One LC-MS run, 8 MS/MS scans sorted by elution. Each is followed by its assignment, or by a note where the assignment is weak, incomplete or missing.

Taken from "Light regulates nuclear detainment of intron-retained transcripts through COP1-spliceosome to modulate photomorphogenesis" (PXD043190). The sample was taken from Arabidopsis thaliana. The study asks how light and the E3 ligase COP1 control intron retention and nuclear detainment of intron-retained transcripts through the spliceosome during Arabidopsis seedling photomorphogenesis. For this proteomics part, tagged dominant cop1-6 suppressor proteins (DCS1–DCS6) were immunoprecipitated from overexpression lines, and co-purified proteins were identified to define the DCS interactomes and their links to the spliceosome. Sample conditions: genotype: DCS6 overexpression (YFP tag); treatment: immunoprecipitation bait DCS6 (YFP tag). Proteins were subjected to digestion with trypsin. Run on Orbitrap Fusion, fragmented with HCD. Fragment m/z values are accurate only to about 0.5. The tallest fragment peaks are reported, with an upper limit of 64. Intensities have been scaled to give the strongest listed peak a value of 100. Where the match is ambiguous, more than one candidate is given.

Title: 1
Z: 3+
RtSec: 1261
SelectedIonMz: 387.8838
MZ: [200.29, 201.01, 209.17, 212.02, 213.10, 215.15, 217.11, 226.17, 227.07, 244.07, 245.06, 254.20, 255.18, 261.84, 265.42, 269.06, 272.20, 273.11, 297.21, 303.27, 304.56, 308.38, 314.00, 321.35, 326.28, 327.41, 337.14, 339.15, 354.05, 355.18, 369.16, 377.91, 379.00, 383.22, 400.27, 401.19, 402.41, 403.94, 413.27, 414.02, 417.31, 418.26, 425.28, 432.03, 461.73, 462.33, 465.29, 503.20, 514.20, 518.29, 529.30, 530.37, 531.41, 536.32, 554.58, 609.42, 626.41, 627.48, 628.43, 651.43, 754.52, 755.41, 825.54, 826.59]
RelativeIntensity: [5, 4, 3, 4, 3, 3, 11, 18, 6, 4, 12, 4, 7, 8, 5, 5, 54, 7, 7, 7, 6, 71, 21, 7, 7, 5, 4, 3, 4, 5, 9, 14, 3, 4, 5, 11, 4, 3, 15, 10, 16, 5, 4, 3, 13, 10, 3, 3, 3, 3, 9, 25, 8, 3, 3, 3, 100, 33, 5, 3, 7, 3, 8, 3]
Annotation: 272.20: y2 +PR, 401.19: y3 +E, 529.30: y4 +K, 626.41: y5 +P, 314.00: y5 2+, 754.52: y6 +K, 377.91: y6 2+, 825.54: y7 +A, 413.27: y7 2+, 461.73: y8 2+ +P, 337.14: b4, 536.32: b6 +AK, 254.20: y2-H2O, 383.22: y3-H2O, 308.38: y8 3+ or b7-H2O 2+, 627.48: y5 isotope, 755.41: y6 isotope, 826.59: y7 isotope
Putative peptide: [-17.0265]-QGAPAKPKEPR, very strong, 99%
Molecular formula: C51H84N16O15; Precursor mass error: -0.5 ppm; Bonds covered: 7 of 10; Neutral mass: 1160.630 Da; Order not shown by the fragments: Q1-A3, P10-R11

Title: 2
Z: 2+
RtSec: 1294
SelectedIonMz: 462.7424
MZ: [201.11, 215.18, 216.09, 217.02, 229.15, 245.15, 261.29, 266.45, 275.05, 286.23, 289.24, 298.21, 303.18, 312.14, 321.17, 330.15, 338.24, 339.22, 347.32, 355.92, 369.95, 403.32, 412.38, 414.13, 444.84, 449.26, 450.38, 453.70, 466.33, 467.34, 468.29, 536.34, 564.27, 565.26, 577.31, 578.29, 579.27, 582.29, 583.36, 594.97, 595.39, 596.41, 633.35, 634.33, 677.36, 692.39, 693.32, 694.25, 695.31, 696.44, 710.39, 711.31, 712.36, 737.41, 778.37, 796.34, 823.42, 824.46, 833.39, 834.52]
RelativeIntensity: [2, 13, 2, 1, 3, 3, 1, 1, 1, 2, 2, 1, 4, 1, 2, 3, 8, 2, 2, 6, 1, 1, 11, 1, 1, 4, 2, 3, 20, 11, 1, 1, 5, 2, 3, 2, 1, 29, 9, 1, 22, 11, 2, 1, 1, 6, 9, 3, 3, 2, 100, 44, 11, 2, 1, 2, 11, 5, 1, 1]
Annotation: 595.39: y5, 710.39: y6 +D, 355.92: y6 2+, 215.18: b2 +LT, 330.15: b3 +D, 582.29: b5 +HD, 229.15: y2-NH3, 577.31: y5-H2O, 289.24: y5-H2O 2+, 692.39: y6-H2O, 693.32: y6-NH3, 449.26: b4-H2O, 564.27: b5-H2O, 453.70: precursor-H2O 2+, 450.38: b4-H2O isotope, 565.26: b5-H2O isotope, 583.36: b5 isotope, 596.41: y5 isotope, 694.25: y6-NH3 isotope, 711.31: y6 isotope
Putative peptide: LTDHDPVK, very weak, 25%; LTQASYNK, very weak, 10%
Neutral mass: 923.470 Da

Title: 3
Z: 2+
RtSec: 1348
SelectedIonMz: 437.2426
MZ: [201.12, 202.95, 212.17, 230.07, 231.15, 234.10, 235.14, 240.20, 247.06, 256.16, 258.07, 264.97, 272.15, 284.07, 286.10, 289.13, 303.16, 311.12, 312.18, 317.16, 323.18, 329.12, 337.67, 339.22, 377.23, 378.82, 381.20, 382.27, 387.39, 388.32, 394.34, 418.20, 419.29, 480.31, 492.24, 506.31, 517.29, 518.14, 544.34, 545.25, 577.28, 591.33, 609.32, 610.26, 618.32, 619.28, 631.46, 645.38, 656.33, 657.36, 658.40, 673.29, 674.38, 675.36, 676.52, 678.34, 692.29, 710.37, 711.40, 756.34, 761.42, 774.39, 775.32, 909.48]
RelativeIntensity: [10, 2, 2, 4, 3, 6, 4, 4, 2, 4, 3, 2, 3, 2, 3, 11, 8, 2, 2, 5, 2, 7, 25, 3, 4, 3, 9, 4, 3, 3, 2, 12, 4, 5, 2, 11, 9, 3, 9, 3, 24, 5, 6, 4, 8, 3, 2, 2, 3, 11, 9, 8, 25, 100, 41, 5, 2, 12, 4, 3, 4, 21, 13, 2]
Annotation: no ion series assigned
Putative peptide: unidentified
Neutral mass: 872.471 Da

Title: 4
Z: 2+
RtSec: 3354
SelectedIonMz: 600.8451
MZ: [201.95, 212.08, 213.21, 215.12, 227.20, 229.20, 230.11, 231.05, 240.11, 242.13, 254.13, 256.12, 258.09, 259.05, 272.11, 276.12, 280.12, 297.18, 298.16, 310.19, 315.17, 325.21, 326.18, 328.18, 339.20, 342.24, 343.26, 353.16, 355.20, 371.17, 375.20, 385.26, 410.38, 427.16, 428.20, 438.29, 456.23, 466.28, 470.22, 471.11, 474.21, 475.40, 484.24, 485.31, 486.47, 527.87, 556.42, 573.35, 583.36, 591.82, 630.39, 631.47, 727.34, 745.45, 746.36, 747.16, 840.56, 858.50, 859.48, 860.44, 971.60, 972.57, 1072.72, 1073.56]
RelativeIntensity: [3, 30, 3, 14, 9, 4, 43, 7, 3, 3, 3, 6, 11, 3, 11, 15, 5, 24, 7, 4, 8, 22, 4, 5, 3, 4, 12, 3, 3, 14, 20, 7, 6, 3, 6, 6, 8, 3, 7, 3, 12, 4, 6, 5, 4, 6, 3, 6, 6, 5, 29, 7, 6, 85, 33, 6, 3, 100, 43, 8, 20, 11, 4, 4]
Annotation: 371.17: y3 +SHK, 484.24: y4 +L, 745.45: y7 +SSS, 858.50: y8 +I, 971.60: y9 +L, 1072.72: y10 +T, 230.11: b2 +KT, 343.26: b3 +L, 272.11: b5 2+ +IS, 630.39: b6 +S, 353.16: y3-H2O, 466.28: y4-H2O, 727.34: y7-H2O, 840.56: y8-H2O, 212.08: b2-H2O, 325.21: b3-H2O, 438.29: b4-H2O, 315.17: a3, 591.82: precursor-H2O 2+, 631.47: b6 isotope, 746.36: y7 isotope, 859.48: y8 isotope, 972.57: y9 isotope
Putative peptide: KTLISSSLSHK, strong, 85%
Molecular formula: C52H93N15O17; Precursor mass error: -9.8 ppm; Bonds covered: 8 of 10; Neutral mass: 1199.676 Da; Order not shown by the fragments: S9-K11

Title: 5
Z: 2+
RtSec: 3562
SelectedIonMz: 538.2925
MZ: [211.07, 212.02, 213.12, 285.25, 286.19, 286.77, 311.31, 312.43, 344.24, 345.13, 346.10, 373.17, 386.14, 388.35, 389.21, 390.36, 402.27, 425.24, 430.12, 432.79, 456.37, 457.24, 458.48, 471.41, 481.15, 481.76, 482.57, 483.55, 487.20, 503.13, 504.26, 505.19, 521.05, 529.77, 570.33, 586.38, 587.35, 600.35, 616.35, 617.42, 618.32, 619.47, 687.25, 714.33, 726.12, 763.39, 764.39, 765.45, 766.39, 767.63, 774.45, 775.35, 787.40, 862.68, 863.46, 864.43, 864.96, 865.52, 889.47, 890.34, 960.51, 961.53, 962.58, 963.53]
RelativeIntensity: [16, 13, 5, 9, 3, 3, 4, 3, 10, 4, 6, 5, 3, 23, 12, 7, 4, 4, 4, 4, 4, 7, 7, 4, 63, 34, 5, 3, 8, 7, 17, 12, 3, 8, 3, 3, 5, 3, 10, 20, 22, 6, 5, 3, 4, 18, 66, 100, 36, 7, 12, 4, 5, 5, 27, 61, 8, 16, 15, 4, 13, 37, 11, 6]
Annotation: no ion series assigned
Putative peptide: none found
Neutral mass: 1074.570 Da

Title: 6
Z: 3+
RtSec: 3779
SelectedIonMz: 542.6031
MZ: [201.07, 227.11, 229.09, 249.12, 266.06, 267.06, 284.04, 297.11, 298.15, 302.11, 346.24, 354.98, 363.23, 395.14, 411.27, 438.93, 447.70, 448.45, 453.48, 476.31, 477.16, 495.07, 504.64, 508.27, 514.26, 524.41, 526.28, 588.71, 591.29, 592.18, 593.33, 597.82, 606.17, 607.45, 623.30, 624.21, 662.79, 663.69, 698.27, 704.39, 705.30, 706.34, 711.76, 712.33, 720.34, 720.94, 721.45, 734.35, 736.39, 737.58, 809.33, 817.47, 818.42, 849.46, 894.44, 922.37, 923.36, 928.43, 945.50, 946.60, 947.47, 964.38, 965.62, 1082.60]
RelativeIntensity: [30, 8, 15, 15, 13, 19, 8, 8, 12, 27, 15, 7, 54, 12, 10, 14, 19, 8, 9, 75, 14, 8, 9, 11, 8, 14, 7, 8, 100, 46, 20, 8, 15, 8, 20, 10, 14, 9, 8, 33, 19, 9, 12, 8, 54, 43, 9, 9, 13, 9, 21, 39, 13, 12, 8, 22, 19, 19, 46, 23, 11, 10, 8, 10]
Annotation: 363.23: y3 +GMR, 476.31: y4 +I, 591.29: y5 +D, 704.39: y6 +I, 817.47: y7 +L, 945.50: y8 +Q, 1082.60: y9 +H, 662.79: y11 2+ +IE, 720.34: y12 2+ +D, 302.11: b3 +GED, 809.33: b7, 922.37: b8 +L, 284.04: b3-H2O, 526.28: b5-H2O, 623.30: b11-H2O 2+, 894.44: a8, 477.16: y4 isotope, 592.18: y5 isotope, 705.30: y6 isotope, 818.42: y7 isotope, 946.60: y8 isotope
Putative peptide: GEDIEHQLIDIGMR, very strong, 99%
Molecular formula: C68H112N20O24S; Precursor mass error: -0.3 ppm; Bonds covered: 9 of 13; Neutral mass: 1624.787 Da; Order not shown by the fragments: G1-E2, I4-E5, G12-R14

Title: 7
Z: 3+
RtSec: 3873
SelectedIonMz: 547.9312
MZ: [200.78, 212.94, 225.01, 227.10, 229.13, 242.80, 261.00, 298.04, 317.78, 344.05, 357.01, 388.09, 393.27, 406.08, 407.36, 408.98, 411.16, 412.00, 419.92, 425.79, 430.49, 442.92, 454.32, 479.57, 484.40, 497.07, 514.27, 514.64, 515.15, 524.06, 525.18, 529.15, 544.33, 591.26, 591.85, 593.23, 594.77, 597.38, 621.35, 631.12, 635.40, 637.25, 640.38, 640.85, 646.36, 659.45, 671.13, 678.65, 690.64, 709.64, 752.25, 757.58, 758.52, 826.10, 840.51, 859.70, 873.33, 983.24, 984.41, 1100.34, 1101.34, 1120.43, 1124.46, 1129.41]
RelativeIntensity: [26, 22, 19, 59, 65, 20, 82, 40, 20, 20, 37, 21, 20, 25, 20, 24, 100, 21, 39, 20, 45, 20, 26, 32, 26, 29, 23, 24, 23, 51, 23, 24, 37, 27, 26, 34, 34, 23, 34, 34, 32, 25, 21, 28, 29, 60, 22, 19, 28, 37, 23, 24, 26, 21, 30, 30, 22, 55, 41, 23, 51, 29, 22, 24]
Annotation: no ion series assigned
Putative peptide: unidentified
Neutral mass: 1640.772 Da

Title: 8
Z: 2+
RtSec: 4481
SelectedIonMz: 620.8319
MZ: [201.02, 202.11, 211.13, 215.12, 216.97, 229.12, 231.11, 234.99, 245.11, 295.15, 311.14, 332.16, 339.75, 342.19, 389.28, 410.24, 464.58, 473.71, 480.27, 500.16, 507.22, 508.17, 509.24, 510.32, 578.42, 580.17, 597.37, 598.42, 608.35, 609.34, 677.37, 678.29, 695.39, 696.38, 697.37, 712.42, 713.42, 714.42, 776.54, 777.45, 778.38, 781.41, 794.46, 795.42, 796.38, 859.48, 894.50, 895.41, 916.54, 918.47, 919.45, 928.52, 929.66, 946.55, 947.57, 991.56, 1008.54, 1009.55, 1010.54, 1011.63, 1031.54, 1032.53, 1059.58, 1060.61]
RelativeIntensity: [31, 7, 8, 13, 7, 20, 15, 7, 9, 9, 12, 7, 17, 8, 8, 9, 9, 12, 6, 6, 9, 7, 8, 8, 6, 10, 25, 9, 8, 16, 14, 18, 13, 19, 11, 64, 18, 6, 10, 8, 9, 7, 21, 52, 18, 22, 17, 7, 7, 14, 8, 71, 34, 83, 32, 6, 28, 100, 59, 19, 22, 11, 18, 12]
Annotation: no ion series assigned
Putative peptide: unassigned
Neutral mass: 1239.649 Da